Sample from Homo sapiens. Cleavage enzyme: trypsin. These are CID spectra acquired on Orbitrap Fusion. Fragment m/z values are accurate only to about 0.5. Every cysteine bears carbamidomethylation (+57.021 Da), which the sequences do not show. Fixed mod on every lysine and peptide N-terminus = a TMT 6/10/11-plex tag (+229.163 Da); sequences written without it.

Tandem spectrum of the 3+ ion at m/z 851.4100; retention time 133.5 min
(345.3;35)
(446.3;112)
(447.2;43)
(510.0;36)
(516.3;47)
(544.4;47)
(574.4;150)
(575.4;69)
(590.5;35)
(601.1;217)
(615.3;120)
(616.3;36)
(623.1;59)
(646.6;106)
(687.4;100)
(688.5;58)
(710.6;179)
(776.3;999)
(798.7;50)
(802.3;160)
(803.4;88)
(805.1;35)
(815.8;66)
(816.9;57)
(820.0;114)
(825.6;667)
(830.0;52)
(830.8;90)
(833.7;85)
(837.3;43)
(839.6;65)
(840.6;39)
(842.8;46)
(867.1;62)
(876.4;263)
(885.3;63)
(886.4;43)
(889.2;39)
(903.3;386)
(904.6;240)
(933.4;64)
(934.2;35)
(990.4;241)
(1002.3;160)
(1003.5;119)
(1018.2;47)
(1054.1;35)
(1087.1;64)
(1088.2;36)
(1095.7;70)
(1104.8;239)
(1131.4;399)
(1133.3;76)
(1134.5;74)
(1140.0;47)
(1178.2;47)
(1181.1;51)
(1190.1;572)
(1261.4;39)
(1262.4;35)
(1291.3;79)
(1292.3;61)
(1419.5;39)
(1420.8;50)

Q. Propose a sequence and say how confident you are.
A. NGDVCQDCIQMVTDIQTAVR (near certain)

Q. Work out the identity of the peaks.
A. 345.3 y3 +AVR; 446.3 y4 +T; 574.4 y5 +Q; 687.4 y6 +I; 802.3 y7 +D; 1002.3 y9 +VT; 889.2 y15++; 516.3 b3 +NGD; 615.3 b4 +V; 1018.2 b7 +CQD; 1178.2 b8 +C; 1291.3 b9 +I; 1419.5 b10 +Q; 710.6 b10++; 776.3 b11++ +M; 933.4 b14++ +VTD; 1054.1 b16++ +IQ; 1140.0 b18++ +TA; 1131.4 b18-H2O++; 825.6 y14++ or b12++; 903.3 y8 or b6; 990.4 b15++ or a7; 1104.8 y19++ or b17++; 447.2 y4 M+1; 575.4 y5 M+1; 616.3 b4 M+1; 688.5 y6 M+1; 803.4 y7 M+1; 1292.3 b9 M+1

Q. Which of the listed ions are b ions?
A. b3, b4, b7, b8, b9, b10, b11, b14, b16 and b18.

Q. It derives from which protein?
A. Prosaposin (PSAP, P07602), residues 194 to 213.

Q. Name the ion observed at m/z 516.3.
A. m/z 516.3, ion b3, the first 3 residues (NGD), charge 1+.

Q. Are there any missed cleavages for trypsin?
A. None were missed.